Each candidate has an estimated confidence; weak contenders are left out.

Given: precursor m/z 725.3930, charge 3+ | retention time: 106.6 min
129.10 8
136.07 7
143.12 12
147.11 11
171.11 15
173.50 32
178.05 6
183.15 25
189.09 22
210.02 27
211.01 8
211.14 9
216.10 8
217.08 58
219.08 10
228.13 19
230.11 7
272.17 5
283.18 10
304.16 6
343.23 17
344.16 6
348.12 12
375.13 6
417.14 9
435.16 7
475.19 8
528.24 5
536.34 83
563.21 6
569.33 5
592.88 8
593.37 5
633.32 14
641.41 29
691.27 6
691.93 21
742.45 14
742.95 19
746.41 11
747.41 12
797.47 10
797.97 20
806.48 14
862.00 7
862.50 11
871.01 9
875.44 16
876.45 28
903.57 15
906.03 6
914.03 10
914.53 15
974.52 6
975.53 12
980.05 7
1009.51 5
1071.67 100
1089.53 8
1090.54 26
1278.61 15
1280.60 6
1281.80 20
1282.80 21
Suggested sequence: SEMSQQTTPIPAPRPPLPVK [confident, 99%]
Mods: none; Explained intensity: 64%; Cleavages seen: 12 of 19; Source protein: Phosphatidylinositol 3,4,5-trisphosphate 5-phosphatase 1 (Inpp5d, Q9ES52); Species: Mus musculus; Observed mass: 2173.157 Da
Fragment ions:
| m/z | ion |
|---|---|
| 147.11 | y1 +K |
| 343.23 | y3 +PV |
| 903.57 | y8 |
| 1071.67 | y10 +PA |
| 536.34 | y10 2+ |
| 592.88 | y11 2+ +I |
| 1281.80 | y12 +P |
| 641.41 | y12 2+ |
| 691.93 | y13 2+ +T |
| 742.45 | y14 2+ +T |
| 806.48 | y15 2+ +Q |
| 914.03 | y17 2+ +SQ |
| 217.08 | b2 +SE |
| 348.12 | b3 +M |
| 435.16 | b4 +S |
| 563.21 | b5 +Q |
| 691.27 | b6 +Q |
| 129.10 | y1-H2O |
| 797.47 | y15-H2O 2+ |
| 797.97 | y15-NH3 2+ |
| 862.00 | y16-NH3 2+ |
| 417.14 | b4-H2O |
| 189.09 | a2 |
| 183.15 | internal-PI-CO |
| 211.14 | internal-PI |
| 216.10 | internal-SQ |
| 219.08 | internal-MS |
| 230.11 | internal-QT |
| 344.16 | internal-SQQ |
| 475.19 | internal-MSQQ |
| 742.95 | y14 2+ 13C |
| 914.53 | y17 2+ 13C |
| 1282.80 | y12 13C |
Probably co-isolated: VAGMDVELTVEER [z=2] - b2 171.11, b3 228.13, y2 304.16, y5 633.32, y7 875.44, y8 974.52, y9 1089.53

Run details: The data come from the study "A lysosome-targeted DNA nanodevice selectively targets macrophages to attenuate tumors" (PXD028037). Organism of origin: Mus musculus. Protein digestion was performed with trypsin. Spectra were acquired by HCD fragmentation; the instrument was Orbitrap Fusion Lumos.